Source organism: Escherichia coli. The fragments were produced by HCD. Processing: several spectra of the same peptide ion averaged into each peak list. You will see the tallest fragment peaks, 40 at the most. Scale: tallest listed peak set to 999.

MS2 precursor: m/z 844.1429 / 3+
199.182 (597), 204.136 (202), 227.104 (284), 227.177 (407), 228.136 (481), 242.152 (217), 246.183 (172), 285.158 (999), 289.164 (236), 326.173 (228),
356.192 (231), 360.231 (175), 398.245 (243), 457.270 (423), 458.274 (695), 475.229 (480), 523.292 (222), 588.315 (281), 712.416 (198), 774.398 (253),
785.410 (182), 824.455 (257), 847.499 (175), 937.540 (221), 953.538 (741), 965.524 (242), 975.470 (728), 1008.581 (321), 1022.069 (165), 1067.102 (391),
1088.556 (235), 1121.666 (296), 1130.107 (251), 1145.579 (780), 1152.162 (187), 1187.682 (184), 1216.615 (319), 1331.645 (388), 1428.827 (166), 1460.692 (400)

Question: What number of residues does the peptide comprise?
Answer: A total of 24 residues.

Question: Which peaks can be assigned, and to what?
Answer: y2+ at 204.136, y4+ at 360.231, y5+ at 523.292, y8+ at 824.455, y9+ at 937.540, y10+ at 1008.581, y11+ at 1121.666, y14+ at 1428.827, y16++ at 847.499, y18++ at 953.538, y20++ at 1067.102, y22++ at 1152.162, y23++ at 1187.682, b2+ at 228.136, b3+ at 285.158, b4+ at 398.245, internal AGI at 242.152, internal IPD at 326.173, internal AGIN at 356.192

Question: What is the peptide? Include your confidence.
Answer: [Carbamyl]-IAGINIPDHKHAVIALTSIYGVGK
Certainty: secure, 99%

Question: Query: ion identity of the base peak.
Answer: The m/z 285.158 peak is b3+, meaning the first 3 residues (IAG), charge 1+.

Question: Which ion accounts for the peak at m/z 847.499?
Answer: At m/z 847.499: y16++, corresponding to the last 16 residues (HKHAVIALTSIYGVGK), charge 2+.